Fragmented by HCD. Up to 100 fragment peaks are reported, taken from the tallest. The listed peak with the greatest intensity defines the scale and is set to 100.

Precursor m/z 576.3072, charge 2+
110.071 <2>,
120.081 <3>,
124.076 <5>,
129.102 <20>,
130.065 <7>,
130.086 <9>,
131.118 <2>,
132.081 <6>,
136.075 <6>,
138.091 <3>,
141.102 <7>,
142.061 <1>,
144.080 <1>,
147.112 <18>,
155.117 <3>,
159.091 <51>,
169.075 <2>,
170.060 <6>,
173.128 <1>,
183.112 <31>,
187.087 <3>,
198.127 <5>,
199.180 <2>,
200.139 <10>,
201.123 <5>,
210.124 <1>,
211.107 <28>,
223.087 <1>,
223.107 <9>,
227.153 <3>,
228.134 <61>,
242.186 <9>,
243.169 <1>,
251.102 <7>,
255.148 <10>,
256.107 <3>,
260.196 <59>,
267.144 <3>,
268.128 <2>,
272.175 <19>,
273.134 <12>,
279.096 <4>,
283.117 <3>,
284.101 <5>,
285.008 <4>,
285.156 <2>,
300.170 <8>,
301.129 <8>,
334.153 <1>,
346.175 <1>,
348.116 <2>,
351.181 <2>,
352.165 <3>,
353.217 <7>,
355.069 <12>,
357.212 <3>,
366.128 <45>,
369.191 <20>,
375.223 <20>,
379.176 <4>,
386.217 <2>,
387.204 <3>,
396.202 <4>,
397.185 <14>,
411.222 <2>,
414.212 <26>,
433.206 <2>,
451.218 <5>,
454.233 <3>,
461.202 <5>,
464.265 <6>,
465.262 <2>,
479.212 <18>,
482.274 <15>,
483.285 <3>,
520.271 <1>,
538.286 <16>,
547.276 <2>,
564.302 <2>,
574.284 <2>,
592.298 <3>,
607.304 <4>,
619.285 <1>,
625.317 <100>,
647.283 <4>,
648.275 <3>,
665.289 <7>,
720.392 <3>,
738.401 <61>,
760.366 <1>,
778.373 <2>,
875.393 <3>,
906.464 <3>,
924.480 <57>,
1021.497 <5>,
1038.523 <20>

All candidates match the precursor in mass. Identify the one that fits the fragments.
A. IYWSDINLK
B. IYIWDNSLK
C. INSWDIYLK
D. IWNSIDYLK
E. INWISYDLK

(E)
Matched b and y ion counts: 5 for A, 3 for B, 5 for C, 7 for D and 10 for E.

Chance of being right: 0.99
Fragment assignments: 147.112 (y1 +K); 260.196 (y2 +L); 375.223 (y3 +D); 538.286 (y4 +Y); 625.317 (y5 +S); 738.401 (y6 +I); 924.480 (y7 +W); 1038.523 (y8 +N); 228.134 (b2 +IN); 414.212 (b3 +W); 129.102 (y1-H2O); 130.086 (y1-NH3); 242.186 (y2-H2O); 243.169 (y2-NH3); 357.212 (y3-H2O); 520.271 (y4-H2O); 607.304 (y5-H2O); 720.392 (y6-H2O); 906.464 (y7-H2O); 454.233 (y7-NH3 2+); 1021.497 (y8-NH3); 210.124 (b2-H2O); 211.107 (b2-NH3); 396.202 (b3-H2O); 397.185 (b3-NH3); 760.366 (b6-NH3); 875.393 (b7-NH3); 200.139 (a2); 386.217 (a3); 173.128 (int. IS-CO); 183.112 (int. IS-H2O); 201.123 (int. IS); 223.107 (int. SY-CO); 251.102 (int. SY); 272.175 (int. WI-CO); 273.134 (int. NW-CO); 279.096 (int. YD); 300.170 (int. WI); 301.129 (int. NW); 348.116 (int. SYD-H2O); 366.128 (int. SYD); 369.191 (int. WIS-H2O); 387.204 (int. WIS); 479.212 (int. ISYD); 136.075 (imm. Y); 159.091 (imm. W)